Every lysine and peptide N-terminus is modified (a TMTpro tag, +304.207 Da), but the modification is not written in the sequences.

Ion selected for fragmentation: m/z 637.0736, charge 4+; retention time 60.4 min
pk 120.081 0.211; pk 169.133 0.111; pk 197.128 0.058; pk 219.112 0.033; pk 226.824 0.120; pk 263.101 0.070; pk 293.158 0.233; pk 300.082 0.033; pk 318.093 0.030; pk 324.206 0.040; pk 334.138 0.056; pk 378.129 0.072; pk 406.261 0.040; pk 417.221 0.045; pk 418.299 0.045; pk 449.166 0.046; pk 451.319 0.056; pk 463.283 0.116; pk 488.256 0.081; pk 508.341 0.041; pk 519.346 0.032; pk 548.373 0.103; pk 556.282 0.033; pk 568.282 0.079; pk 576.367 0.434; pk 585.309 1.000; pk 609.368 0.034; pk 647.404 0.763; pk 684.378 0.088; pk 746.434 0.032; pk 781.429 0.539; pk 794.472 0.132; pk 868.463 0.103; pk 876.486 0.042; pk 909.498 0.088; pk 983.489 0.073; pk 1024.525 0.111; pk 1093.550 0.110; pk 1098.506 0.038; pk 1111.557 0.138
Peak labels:
418.299: b1
451.319: y1
508.341: y2
519.346: b2
Leading candidate: ITWEGSQNQDADVSSDGK
ID confidence: 0.60
Competing matches: anything else (0.40)

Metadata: Proteins were cut into peptides with trypsin. The mass spectrometer used for acquisition was Orbitrap Fusion Lumos.